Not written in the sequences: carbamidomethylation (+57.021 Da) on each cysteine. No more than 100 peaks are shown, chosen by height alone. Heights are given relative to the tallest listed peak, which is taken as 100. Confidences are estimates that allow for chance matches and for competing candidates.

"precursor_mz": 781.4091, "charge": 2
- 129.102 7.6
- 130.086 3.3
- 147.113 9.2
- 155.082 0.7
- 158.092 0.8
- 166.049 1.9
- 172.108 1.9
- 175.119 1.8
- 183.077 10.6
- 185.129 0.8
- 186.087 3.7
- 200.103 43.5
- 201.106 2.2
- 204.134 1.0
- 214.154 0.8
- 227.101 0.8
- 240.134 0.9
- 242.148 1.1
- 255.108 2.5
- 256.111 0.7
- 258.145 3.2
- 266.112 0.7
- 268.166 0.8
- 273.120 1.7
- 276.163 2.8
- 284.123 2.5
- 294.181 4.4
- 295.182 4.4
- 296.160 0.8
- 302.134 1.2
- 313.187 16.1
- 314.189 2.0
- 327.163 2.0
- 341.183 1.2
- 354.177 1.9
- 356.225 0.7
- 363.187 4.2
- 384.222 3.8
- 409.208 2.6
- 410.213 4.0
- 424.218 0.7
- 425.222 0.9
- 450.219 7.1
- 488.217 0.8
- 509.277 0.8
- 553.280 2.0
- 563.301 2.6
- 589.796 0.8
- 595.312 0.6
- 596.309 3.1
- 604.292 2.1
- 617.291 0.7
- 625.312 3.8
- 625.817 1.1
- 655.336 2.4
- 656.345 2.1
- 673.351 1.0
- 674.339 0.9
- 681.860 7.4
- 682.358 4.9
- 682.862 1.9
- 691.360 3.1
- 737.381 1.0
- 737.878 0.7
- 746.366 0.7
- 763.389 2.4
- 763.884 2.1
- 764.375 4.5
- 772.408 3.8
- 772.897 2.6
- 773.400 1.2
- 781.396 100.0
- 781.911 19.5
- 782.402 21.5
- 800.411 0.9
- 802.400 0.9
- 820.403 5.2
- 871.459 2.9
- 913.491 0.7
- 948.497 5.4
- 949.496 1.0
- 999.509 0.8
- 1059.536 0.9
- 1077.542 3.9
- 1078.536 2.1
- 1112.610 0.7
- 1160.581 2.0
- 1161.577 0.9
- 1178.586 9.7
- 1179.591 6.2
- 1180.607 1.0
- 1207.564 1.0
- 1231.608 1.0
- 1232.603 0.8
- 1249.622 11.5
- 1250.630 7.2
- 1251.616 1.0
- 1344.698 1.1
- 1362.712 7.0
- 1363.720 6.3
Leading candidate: AQLATEKEQLSSEK [secure]
Modifications: none | Molecular formula: C65H112N18O26 | Explained intensity: 53% | Backbone bonds with an ion: 11 of 13 | Order taken from the database: A1-Q2, S12-E13
Fragment assignments:
| m/z | ion |
|---|---|
| 129.102 | y1-H2O |
| 130.086 | y1-NH3 |
| 147.113 | y1 |
| 172.108 | a2 |
| 183.077 | b2-NH3 |
| 185.129 | internal-LA |
| 200.103 | b2 |
| 201.106 | b2 isotope |
| 214.154 | internal-QL-CO |
| 242.148 | internal-QL |
| 258.145 | y2-H2O |
| 284.123 | internal-ATE-H2O |
| 296.160 | b3-NH3 |
| 302.134 | internal-ATE |
| 313.187 | b3 |
| 314.189 | b3 isotope |
| 363.187 | y3 |
| 384.222 | b4 |
| 450.219 | y4 |
| 563.301 | y5 |
| 589.796 | y10^2+ |
| 596.309 | b6-H2O |
| 625.312 | y11^2+ |
| 625.817 | y11^2+ isotope |
| 673.351 | y6-H2O |
| 674.339 | y6-NH3 |
| 681.860 | y12^2+ |
| 682.358 | y12^2+ isotope |
| 682.862 | y12^2+ 2nd isotope |
| 691.360 | y6 |
| 737.381 | y13-NH3^2+ |
| 737.878 | y13-NH3^2+ isotope |
| 772.408 | p-H2O^2+ |
| 772.897 | p-NH3^2+ |
| 773.400 | p-NH3^2+ isotope |
| 802.400 | y7-H2O |
| 820.403 | y7 |
| 871.459 | b8 |
| 948.497 | y8 |
| 949.496 | y8 isotope |
| 999.509 | b9 |
| 1059.536 | y9-H2O |
| 1077.542 | y9 |
| 1078.536 | y9 isotope |
| 1160.581 | y10-H2O |
| 1161.577 | y10-H2O isotope |
| 1178.586 | y10 |
| 1179.591 | y10 isotope |
| 1231.608 | y11-H2O |
| 1232.603 | y11-H2O isotope |
| 1249.622 | y11 |
| 1250.630 | y11 isotope |
| 1344.698 | y12-H2O |
| 1362.712 | y12 |
| 1363.720 | y12 isotope |

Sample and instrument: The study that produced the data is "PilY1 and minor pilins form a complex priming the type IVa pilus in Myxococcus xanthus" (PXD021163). Species sampled: Myxococcus xanthus DK 1622. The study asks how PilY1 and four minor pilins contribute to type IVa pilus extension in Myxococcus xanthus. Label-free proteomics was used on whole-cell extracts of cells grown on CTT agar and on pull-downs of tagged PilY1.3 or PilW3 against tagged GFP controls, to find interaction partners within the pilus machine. Experimental condition: strain: DK1622 derivative. Peptides were generated by digestion with trypsin. The mass spectrometer used for acquisition was Q Exactive.